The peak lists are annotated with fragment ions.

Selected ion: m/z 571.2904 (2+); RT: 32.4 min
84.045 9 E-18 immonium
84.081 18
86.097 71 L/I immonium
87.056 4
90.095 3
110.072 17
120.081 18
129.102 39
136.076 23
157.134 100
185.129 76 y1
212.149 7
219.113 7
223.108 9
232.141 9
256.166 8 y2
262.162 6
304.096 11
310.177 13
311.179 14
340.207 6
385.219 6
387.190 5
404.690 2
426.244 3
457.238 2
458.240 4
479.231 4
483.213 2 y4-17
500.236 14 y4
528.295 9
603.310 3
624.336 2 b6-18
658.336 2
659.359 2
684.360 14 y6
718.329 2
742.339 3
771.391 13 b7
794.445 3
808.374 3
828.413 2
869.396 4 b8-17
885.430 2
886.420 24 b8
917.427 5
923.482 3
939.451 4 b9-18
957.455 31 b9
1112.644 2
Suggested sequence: QLESAIEDAR[Label:13C(6)15N(4)] 95%
Modified residues: a heavy SILAC label on R10 | Cleavages seen: 5 of 9 | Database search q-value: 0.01 | Protein match: Outer dense fiber protein 2 (Odf2, A3KGV1) | Residues: 714-723 | Organism: Mus musculus

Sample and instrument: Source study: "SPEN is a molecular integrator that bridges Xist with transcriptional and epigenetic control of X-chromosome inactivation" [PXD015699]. The sample originates from Mus musculus. Recorded for this sample: material: nuclear extract; extract: GFP-trap immunoprecipitate. Protease used: trypsin. Acquisition: HCD on Q Exactive HF-X.